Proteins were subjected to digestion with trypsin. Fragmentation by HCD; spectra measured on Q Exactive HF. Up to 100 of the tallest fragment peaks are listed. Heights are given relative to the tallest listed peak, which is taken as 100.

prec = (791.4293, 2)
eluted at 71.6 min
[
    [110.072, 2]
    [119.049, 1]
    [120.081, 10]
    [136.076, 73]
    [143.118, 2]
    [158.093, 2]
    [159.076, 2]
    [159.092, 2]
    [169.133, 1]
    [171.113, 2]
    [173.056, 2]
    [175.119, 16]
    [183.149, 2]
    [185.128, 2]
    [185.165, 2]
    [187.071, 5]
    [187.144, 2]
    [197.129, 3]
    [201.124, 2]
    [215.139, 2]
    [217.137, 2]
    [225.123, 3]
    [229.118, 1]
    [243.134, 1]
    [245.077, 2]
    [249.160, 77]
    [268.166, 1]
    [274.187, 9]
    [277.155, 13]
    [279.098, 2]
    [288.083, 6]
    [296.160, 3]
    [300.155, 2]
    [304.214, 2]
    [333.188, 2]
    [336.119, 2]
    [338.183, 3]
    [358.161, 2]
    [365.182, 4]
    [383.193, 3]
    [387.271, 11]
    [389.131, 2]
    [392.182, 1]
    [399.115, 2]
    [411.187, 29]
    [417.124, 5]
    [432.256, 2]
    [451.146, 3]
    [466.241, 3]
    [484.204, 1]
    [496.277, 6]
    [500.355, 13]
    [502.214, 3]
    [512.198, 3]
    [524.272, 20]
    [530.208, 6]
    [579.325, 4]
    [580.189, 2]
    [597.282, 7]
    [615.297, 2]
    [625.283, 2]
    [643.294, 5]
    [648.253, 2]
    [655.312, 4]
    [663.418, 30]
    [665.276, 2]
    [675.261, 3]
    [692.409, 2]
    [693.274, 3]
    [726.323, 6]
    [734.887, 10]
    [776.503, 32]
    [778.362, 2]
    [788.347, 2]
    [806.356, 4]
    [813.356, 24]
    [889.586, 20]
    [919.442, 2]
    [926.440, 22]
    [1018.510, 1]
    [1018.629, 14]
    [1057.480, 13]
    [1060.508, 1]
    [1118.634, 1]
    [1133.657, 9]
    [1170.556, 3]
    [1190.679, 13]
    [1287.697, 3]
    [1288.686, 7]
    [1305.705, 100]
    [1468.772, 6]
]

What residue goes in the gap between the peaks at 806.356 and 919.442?
Gap: 113.086 | Match: leucine or isoleucine (L/I) | Residue mass: 113.084

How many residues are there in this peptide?
Residue count: 13.

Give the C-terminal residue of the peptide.
That is arginine (R).

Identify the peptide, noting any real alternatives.
LYN[Deamidated]GDELLYLIVR
Confidence: 99%

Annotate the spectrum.
1305.705 -> y11; 249.160 -> a2; 136.076 -> immonium Y; 776.503 -> y6; 663.418 -> y5; 889.586 -> y7; 175.119 -> y1; 1018.629 -> y8; 500.355 -> y4; 1190.679 -> y10; 277.155 -> b2; 387.271 -> y3; 734.887 -> y12^2; 1133.657 -> y9; 274.187 -> y2; 1288.686 -> y11-NH3; 288.083 -> internal N[Deamidated]GD; 1468.772 -> y12; 417.124 -> internal N[Deamidated]GDE; 806.356 -> b7; 451.146 -> internal YN[Deamidated]GD; 1287.697 -> y11-H2O; 675.261 -> b6-H2O; 225.123 -> internal EL-H2O; 693.274 -> b6; 919.442 -> b8; 358.161 -> internal DEL; 336.119 -> internal YN[Deamidated]G; 788.347 -> b7-H2O; 245.077 -> internal DE; 215.139 -> internal EL-CO; 665.276 -> a6; 778.362 -> a7; 158.093 -> y1-NH3; 173.056 -> internal N[Deamidated]G; 279.098 -> internal YN[Deamidated]; 243.134 -> internal EL; 392.182 -> b3

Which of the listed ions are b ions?
b2, b3, b6, b7 and b8.

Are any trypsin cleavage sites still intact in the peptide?
No missed cleavages.

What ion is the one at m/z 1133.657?
The peak at m/z 1133.657 is assigned to y9, which represents the last 9 residues (DELLYLIVR), charge 1+.